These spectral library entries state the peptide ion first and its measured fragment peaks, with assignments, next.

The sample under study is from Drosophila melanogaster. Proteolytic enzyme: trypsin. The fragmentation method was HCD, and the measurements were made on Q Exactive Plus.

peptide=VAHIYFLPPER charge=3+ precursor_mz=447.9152
95.496  15
97.165  16
97.170  104
101.071  21
102.055  35 <imm(E)>
110.072  147 <imm(H)>
112.087  22 <imm(R-NH3)>
115.044  16
120.081  470 <imm(F)>
128.107  21
129.066  17
129.103  87
130.065  30
130.086  33
135.170  14
136.076  155 <imm(Y)>
141.044  14
141.102  15
147.113  28
157.134  41
158.092  26 <y1-NH3>
167.056  44
169.053  16
175.119  273 <y1>
185.128  23
201.111  26 <y3^2>
209.103  22 <int. AH>
213.160  14
218.150  37
223.063  21
223.156  25 <int. HI-CO>
224.706  26
227.102  36 <int. PE>
233.165  34
243.134  17
244.076  14
244.166  44
249.637  567 <y4^2>
251.150  78 <int. HI>
254.149  18
265.924  14
274.188  17
278.666  59
287.134  19 <y2-NH3>
294.150  25
304.162  43 <y2>
308.172  163 <b3>
322.187  36 <int. AHI>
322.906  14
341.182  29
342.166  28
344.133  14
352.200  78
359.029  51
361.026  257
364.164  24
366.200  17 <b6^2>
384.188  46 <y3-NH3>
385.416  14
388.154  14
392.161  16
393.261  21 <a4>
400.266  35
401.215  485 <y3>
408.740  19
410.221  17
419.299  15
421.256  112 <b4>
422.206  18
424.224  19 <int. IYF>
430.194  21
431.086  33
438.235  37
469.875  18
475.774  23
480.256  27 <y4-H2O>
481.242  48 <y4-NH3>
485.253  28 <int. AHIY>
489.320  21
490.242  20
498.267  1000 <y4>
498.305  32
523.299  22
530.761  21
539.769  19
541.229  16
556.326  37 <a5>
568.326  40
584.319  146 <b5>
611.348  22 <y5>
618.300  32
632.319  61
665.325  24
703.392  78 <a6>
711.383  26
731.388  407 <b6>
745.401  23
816.480  25 <a7>
844.474  72 <b7>
981.168  17
Chance of being right: 0.99

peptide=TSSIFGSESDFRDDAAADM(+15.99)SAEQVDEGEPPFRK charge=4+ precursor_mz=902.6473
258.096  37
258.109  506 <b3-H2O>
270.145  40
272.171  61
276.119  175 <b3>
311.135  43
322.697  80 <y5^2>
343.198  117
361.209  93 <a4>
371.192  223 <b4-H2O>
389.204  103 <b4>
405.176  39
439.230  65
480.250  73 <y8^2>
500.250  56
508.277  35
518.260  44 <b5-H2O>
552.314  56
639.323  32
644.388  466 <y5>
652.412  47
670.878  59
806.360  52
830.449  147 <y7>
830.935  42
859.411  85
866.383  92 <y23^3>
868.401  87 <y15^2>
870.426  45
871.411  34
872.422  34
879.432  332
882.450  42
882.748  85
891.431  35
892.951  63
893.459  119
894.409  34
894.953  35
895.433  60
897.098  80
905.064  33
917.475  34
919.563  32
925.916  42 <y16^2>
934.077  70
938.963  42
950.481  74
956.964  32
959.496  107 <y8>
961.435  35 <y17^2>
976.753  68 <y26^3>
977.550  66
984.768  37
985.479  39
988.460  56
988.976  34
996.837  38
996.947  41 <y18^2>
1000.483  57
1002.510  185
1003.426  152
1003.776  181
1005.768  206 <y27^3>
1010.781  68
1018.166  79
1019.105  54
1024.775  648 <y28^3>
1032.469  48 <y19^2>
1038.809  63
1046.790  39
1051.533  89
1052.466  197
1059.809  99
1064.433  36
1067.794  74
1073.799  1000 <y29^3>
1074.016  46
1090.495  43
1093.164  56
1111.492  145 <y30^3>
1113.531  36
1119.171  39
1131.555  90
1134.833  46
1138.577  52
1140.504  230 <y31^3>
1148.519  49
1162.553  40
1173.584  104 <y10>
1220.082  43
1230.617  60
1251.657  69
1288.613  50
1301.646  71 <y11>
1337.521  38
1360.663  41
1430.692  74 <y12>
1484.585  37
2802.898  48
Chance of being right: 0.99